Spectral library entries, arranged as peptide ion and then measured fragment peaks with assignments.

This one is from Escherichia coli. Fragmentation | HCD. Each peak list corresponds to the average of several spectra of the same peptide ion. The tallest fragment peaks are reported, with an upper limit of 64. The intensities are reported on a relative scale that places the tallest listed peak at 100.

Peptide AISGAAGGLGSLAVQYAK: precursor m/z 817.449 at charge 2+
mz:116.071 I:20, mz:120.081 I:41, mz:129.103 I:65 ion:y1-H2O, mz:130.087 I:18 ion:y1-NH3, mz:136.076 I:35 ion:Imm-Y, mz:147.113 I:41 ion:y1,
mz:155.082 I:23, mz:157.134 I:68 ion:a2, mz:169.134 I:25, mz:175.120 I:23, mz:183.150 I:42, mz:185.129 I:41 ion:b2,
mz:197.129 I:28, mz:211.145 I:51, mz:212.104 I:22, mz:213.087 I:17, mz:215.140 I:37, mz:216.098 I:65 ion:int. SGA,
mz:217.136 I:33, mz:218.151 I:20 ion:y2, mz:226.119 I:46, mz:227.103 I:23, mz:229.119 I:20, mz:229.155 I:76,
mz:230.114 I:56, mz:235.109 I:22, mz:243.135 I:18, mz:244.094 I:40, mz:244.130 I:59, mz:244.166 I:38 ion:a3,
mz:287.136 I:61 ion:int. SGAA, mz:311.172 I:17 ion:b4-H2O, mz:313.188 I:20, mz:314.172 I:39, mz:326.172 I:23, mz:340.160 I:25,
mz:341.183 I:21, mz:344.184 I:28, mz:355.199 I:23, mz:357.176 I:31, mz:358.173 I:46, mz:360.194 I:32,
mz:372.226 I:19 ion:a5, mz:381.214 I:31 ion:y3, mz:400.220 I:24 ion:b5, mz:426.240 I:26, mz:489.237 I:23, mz:492.245 I:27 ion:y4-NH3,
mz:509.274 I:45 ion:y4, mz:585.301 I:23 ion:b8, mz:586.309 I:24, mz:588.303 I:25, mz:589.306 I:47, mz:608.341 I:31 ion:y5,
mz:679.378 I:30 ion:y6, mz:702.390 I:43, mz:879.492 I:23 ion:y8, mz:936.518 I:97 ion:y9, mz:980.577 I:22, mz:1049.600 I:24 ion:y10,
mz:1106.620 I:39 ion:y11, mz:1163.646 I:100 ion:y12, mz:1234.681 I:55 ion:y13, mz:1449.772 I:19 ion:y16
Est. probability: 99%

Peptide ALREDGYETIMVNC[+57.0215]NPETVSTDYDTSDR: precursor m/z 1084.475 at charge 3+
mz:227.102 I:17 ion:int. PE, mz:301.776 I:59, mz:310.139 I:23 ion:int. PET-H2O, mz:328.150 I:15 ion:int. PET, mz:389.123 I:8 ion:int. NC[+57.0215]N, mz:478.225 I:34 ion:y4,
mz:585.299 I:13 ion:b5, mz:593.251 I:10 ion:y5, mz:600.317 I:80, mz:756.315 I:28 ion:y6, mz:871.341 I:19 ion:y7, mz:934.424 I:19 ion:b8,
mz:972.390 I:29 ion:y8, mz:1017.463 I:16 ion:b9-H2O, mz:1035.472 I:33 ion:b9, mz:1060.423 I:62, mz:1120.558 I:10 ion:a10, mz:1148.559 I:56 ion:b10,
mz:1158.490 I:37 ion:y10, mz:1259.537 I:41 ion:y11, mz:1279.600 I:43 ion:b11, mz:1350.672 I:8 ion:a12, mz:1378.661 I:36 ion:b12, mz:1388.574 I:13 ion:y12,
mz:1485.631 I:100 ion:y13, mz:1492.702 I:18 ion:b13, mz:1599.673 I:14 ion:y14, mz:1766.777 I:28 ion:b15, mz:1873.742 I:22 ion:y16, mz:1992.183 I:16
Est. probability: 99%

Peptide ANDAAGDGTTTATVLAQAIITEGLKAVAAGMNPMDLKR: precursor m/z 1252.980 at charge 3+
mz:258.109 I:17 ion:int. DAA, mz:284.088 I:12 ion:b3-NH3, mz:302.120 I:10, mz:327.130 I:23, mz:329.109 I:10, mz:344.157 I:13,
mz:354.141 I:11 ion:b4-H2O, mz:355.125 I:41 ion:b4-NH3, mz:384.152 I:10, mz:398.168 I:23, mz:415.195 I:13 ion:a5, mz:416.298 I:55 ion:y3,
mz:426.162 I:22 ion:b5-NH3, mz:443.189 I:37 ion:b5, mz:455.190 I:11, mz:483.183 I:10 ion:b6-NH3, mz:500.211 I:10 ion:b6, mz:598.212 I:11 ion:b7-NH3,
mz:615.236 I:24 ion:b7, mz:755.295 I:17 ion:b9-H2O, mz:756.286 I:14 ion:b9-NH3, mz:759.422 I:24 ion:y6, mz:773.306 I:16 ion:b9, mz:836.456 I:10 ion:y16^2,
mz:856.334 I:13, mz:873.463 I:15 ion:y7, mz:951.502 I:17 ion:y18^2, mz:957.387 I:11 ion:b11-H2O, mz:1008.045 I:18 ion:y19^2, mz:1061.524 I:36 ion:y9,
mz:1064.586 I:14 ion:y20^2, mz:1100.099 I:19 ion:y21^2, mz:1132.562 I:32 ion:y10, mz:1164.136 I:26 ion:y22^2, mz:1199.656 I:55 ion:y23^2, mz:1203.599 I:55 ion:y11,
mz:1241.309 I:12, mz:1247.310 I:22 ion:parent-NH3^3, mz:1256.203 I:79 ion:y24^2, mz:1302.670 I:31 ion:y12, mz:1305.736 I:42 ion:y25^2, mz:1356.254 I:78 ion:y26^2,
mz:1373.705 I:48 ion:y13, mz:1391.772 I:68 ion:y27^2, mz:1433.785 I:10, mz:1442.295 I:67 ion:y28^2, mz:1484.316 I:11 ion:y29-NH3^2, mz:1492.819 I:82 ion:y29^2,
mz:1501.799 I:25 ion:y14, mz:1543.340 I:30 ion:y30^2, mz:1571.854 I:74 ion:y31^2, mz:1620.858 I:11 ion:y32-NH3^2, mz:1629.366 I:33 ion:y32^2, mz:1648.873 I:16 ion:y33-H2O^2,
mz:1657.877 I:100 ion:y33^2, mz:1659.856 I:19, mz:1671.908 I:34 ion:y16, mz:1684.891 I:15 ion:y34-NH3^2, mz:1693.394 I:40 ion:y34^2, mz:1800.950 I:13 ion:y17,
mz:1902.002 I:32 ion:y18, mz:2015.090 I:26 ion:y19, mz:2128.172 I:12 ion:y20, mz:2199.204 I:11 ion:y21
Est. probability: 99%